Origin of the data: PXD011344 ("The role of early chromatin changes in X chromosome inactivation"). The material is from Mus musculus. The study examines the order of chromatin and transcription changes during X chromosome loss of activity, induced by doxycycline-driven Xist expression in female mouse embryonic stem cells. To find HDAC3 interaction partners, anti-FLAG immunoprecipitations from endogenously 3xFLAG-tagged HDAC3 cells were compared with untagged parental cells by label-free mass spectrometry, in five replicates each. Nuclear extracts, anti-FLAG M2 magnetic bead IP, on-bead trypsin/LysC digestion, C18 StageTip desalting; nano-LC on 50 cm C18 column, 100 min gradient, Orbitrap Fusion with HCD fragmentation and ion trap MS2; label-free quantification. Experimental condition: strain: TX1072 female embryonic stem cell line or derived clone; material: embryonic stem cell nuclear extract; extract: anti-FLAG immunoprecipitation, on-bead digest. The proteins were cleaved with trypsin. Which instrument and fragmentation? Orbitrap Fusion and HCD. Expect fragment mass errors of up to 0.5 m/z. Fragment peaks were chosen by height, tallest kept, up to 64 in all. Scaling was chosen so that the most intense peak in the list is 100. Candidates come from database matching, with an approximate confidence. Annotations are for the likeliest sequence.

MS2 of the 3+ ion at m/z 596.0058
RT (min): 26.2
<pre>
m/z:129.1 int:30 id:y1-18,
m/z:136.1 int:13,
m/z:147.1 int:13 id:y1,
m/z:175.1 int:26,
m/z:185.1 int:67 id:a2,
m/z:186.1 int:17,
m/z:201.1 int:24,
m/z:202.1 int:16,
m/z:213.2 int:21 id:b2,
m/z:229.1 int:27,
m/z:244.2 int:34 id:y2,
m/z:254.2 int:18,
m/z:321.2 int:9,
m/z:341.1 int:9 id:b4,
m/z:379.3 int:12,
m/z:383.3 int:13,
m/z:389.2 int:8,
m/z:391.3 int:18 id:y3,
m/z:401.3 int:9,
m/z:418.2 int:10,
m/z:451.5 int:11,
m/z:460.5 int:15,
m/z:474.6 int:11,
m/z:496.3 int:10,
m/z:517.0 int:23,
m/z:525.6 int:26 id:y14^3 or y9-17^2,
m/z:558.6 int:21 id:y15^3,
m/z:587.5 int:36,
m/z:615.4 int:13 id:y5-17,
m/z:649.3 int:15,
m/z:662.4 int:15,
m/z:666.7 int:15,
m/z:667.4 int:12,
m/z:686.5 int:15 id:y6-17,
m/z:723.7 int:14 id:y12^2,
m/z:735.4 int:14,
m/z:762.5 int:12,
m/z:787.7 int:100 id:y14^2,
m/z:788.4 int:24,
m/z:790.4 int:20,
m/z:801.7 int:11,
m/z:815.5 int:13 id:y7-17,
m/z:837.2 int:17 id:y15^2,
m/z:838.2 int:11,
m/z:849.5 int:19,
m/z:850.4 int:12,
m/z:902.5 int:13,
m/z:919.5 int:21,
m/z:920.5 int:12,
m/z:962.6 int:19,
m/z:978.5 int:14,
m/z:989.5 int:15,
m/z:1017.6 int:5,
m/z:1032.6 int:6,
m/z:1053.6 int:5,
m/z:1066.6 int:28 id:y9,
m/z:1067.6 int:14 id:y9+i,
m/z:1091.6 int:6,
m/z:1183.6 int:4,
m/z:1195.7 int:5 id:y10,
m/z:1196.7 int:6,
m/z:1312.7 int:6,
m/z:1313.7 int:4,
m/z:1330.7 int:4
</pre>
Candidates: {"LVGAIHEPHEAIKFPK": 0.99}
PTMs: none; Calculated monoisotopic mass: 1784.9937 Da; Explained intensity: 42%; Bond coverage: 8 of 15; Measured neutral mass: 1784.996 Da; Order not shown by the fragments: G3-A4, I5-H6, P8-K13